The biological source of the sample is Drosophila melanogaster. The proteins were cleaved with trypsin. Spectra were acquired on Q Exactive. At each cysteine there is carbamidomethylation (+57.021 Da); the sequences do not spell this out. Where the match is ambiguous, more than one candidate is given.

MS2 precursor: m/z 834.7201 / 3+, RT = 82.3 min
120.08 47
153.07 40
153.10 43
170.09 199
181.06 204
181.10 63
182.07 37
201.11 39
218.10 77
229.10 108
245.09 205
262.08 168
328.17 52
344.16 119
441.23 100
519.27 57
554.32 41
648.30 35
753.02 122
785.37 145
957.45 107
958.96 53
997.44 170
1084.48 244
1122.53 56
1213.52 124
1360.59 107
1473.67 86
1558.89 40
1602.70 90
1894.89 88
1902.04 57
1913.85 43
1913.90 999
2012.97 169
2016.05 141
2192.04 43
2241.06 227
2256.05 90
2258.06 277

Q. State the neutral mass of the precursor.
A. Applying (m/z − 1.00728) × 3 yields 2501.138 Da.

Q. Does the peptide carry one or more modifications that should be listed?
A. Yes, namely oxidation on M2.

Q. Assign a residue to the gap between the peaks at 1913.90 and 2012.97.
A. It works out to 99.07, which fits valine (V) (residue mass 99.07).

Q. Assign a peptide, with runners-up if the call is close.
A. NM(ox)PMVPTLELFESPDHEGWTR
Probability correct: 98%

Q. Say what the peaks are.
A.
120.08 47 Imm-F
153.07 40 ?
153.10 43 ?
170.09 199 ?
181.06 204 ?
181.10 63 ?
182.07 37 ?
201.11 39 int(PM-CO)
218.10 77 ?
229.10 108 int(PM)
245.09 205 int(M(ox)P)
262.08 168 b2+
328.17 52 int(PMV)
344.16 119 ?
441.23 100 int(PTLE)
519.27 57 y4+
554.32 41 int(PTLEL)
648.30 35 y5+
753.02 122 ?
785.37 145 y6+
957.45 107 y16++
958.96 53 ?
997.44 170 y8+
1084.48 244 y9+
1122.53 56 ?
1213.52 124 y10+
1360.59 107 y11+
1473.67 86 y12+
1558.89 40 ?
1602.70 90 y13+
1894.89 88 ?
1902.04 57 ?
1913.85 43 ?
1913.90 999 y16+
2012.97 169 y17+
2016.05 141 ?
2192.04 43 ?
2241.06 227 y19+
2256.05 90 ?
2258.06 277 ?

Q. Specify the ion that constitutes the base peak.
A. The m/z 1913.90 peak is y16+, meaning the last 16 residues (PTLELFESPDHEGWTR), charge 1+.

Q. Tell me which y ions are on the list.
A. y4, y5, y6, y8, y9, y10, y11, y12, y13, y16, y17 and y19.

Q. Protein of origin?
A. Cytosol aminopeptidase (S-Lap7, Q500X4), residues 175 to 195.

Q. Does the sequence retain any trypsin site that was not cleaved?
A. No site was missed.